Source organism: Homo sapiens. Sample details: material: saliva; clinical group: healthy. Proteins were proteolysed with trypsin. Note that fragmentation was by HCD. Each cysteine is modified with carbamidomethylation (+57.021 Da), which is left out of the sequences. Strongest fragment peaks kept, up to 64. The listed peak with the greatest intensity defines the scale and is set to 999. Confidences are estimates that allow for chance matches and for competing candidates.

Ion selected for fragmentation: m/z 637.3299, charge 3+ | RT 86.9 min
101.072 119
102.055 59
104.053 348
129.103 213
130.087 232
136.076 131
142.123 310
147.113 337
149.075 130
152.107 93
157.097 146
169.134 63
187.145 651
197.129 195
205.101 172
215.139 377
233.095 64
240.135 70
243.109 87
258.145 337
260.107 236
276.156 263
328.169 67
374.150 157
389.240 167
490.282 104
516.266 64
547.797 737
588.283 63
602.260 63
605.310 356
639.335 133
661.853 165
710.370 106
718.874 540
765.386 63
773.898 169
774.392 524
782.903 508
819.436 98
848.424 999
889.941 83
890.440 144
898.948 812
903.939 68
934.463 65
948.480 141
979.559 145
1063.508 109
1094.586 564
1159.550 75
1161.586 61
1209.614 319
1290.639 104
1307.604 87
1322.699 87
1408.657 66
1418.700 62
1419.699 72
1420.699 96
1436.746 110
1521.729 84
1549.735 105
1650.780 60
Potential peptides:
  ITMQNLN(+0.98)DRLASYLEK 99%
Molecular formula: C82H136N22O28S; Calculated monoisotopic mass: 1908.9615 Da; Intensity explained: 83%; Taxon: Homo sapiens
Labelled peaks:
- 147.113: y1
- 276.156: y2
- 389.240: y3
- 639.335: y5
- 710.370: y6
- 979.559: y8
- 490.282: y8++
- 1094.586: y9
- 547.797: y9++
- 1209.614: y10
- 605.310: y10++
- 1322.699: y11
- 661.853: y11++
- 1436.746: y12
- 718.874: y12++
- 782.903: y13++
- 848.424: y14++
- 898.948: y15++
- 215.139: b2
- 588.283: b5
- 1521.729: b13
- 129.103: y1-H2O
- 130.087: y1-NH3
- 258.145: y2-H2O
- 773.898: y13-H2O++
- 774.392: y13-NH3++
- 889.941: y15-H2O++
- 890.440: y15-NH3++
- 197.129: b2-H2O
- 328.169: b3-H2O
- 187.145: a2
- 205.101: int TM-CO
- 233.095: int TM
- 243.109: int QN
- 260.107: int MQ
- 374.150: int MQN
- 101.072: imm. Q
- 102.055: imm. E
- 104.053: imm. M
- 136.076: imm. Y